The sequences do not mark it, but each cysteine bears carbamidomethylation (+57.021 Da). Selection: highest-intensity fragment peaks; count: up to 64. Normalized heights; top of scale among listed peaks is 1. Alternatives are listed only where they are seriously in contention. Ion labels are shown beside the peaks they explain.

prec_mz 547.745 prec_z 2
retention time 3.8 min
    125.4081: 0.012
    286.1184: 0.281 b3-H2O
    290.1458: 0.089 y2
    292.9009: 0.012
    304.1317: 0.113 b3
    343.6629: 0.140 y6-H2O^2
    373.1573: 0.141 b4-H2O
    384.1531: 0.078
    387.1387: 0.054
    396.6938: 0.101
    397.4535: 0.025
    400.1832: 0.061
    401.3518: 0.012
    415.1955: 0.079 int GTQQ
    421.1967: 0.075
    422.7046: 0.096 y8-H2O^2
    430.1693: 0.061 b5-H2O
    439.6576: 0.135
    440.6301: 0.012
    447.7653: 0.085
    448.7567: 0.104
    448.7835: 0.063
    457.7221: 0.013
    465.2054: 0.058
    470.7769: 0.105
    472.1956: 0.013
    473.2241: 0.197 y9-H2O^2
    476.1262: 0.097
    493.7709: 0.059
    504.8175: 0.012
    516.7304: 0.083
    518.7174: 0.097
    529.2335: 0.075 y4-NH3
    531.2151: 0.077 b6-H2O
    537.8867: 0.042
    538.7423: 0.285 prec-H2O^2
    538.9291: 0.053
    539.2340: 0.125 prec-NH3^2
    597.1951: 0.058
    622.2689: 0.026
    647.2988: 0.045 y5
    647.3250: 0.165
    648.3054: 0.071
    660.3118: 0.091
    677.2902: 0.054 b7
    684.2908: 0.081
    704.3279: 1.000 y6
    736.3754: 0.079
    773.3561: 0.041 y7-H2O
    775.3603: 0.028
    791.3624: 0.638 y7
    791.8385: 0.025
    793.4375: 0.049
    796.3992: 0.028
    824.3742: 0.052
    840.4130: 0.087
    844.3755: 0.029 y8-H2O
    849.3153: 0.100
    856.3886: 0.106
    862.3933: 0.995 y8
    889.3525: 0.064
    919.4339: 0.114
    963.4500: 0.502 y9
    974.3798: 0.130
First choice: MTASGTQQDR (confidence 99%)
PTMs: none; Formula: C41H71N15O18S; Calculated monoisotopic mass: 1093.4822 Da; Matched intensity: 64%; Bonds covered: 7 of 9; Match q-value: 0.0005; Organism: Akkermansia muciniphila; Measured neutral mass: 1093.475 Da; Order not fixed by the main ion series: T6-Q7, D9-R10

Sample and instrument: Sample organism: Akkermansia muciniphila ATCC BAA-835. Conditions of this sample: strain: ATCC BAA-835; treatment: monoculture; medium: BHI base medium; material: cell pellet; time: 24 h. Peptides were generated by digestion with trypsin. Note that the instrument was timsTOF Pro.